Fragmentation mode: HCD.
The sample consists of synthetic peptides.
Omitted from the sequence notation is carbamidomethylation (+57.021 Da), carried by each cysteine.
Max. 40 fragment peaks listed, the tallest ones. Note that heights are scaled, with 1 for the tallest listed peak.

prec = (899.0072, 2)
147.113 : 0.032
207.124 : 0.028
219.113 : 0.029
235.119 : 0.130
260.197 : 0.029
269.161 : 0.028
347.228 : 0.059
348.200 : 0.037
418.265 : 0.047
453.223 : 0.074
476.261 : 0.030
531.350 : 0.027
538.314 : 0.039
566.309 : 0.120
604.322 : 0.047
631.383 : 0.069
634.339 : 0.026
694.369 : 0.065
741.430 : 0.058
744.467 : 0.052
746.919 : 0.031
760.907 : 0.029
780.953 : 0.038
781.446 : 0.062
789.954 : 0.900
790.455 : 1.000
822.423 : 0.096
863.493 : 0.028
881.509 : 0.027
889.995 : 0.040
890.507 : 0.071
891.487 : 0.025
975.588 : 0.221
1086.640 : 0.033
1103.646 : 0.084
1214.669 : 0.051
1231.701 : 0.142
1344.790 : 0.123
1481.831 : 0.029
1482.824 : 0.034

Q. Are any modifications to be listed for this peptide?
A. The answer is no.

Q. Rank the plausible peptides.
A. AFPHLQQPSFLLASLK
Match confidence: 99%
Could also be: none found

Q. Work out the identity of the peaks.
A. 790.455 y14(2+) iso1, 789.954 y14(2+), 975.588 y9, 1231.701 y11, 235.119 int PH, 1344.790 y12, 566.309 b5, 822.423 b7, 1103.646 y10, 453.223 b4, 694.369 b6, 781.446 y14-NH3(2+), 347.228 y3, 741.430 y13(2+), 1214.669 y11-NH3, 418.265 y4, 604.322 int PHLQQ, 889.995 prec-H2O(2+), 538.314 a5, 780.953 y14-H2O(2+), 147.113 y1, 476.261 int PHLQ, 760.907 b14-NH3(2+), 260.197 y2, 219.113 b2, 863.493 y15(2+), 207.124 int PH-CO, 531.350 y5

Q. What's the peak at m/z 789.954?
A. It is y14(2+) at m/z 789.954: the last 14 residues (PHLQQPSFLLASLK), charge 2+.

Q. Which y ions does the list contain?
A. y1, y2, y3, y4, y5, y9, y10, y11, y12, y13, y14 and y15.

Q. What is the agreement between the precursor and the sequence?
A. Theory gives m/z 899.0065; the error is then +0.8 ppm.

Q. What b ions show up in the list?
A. b2, b4, b5, b6 and b7.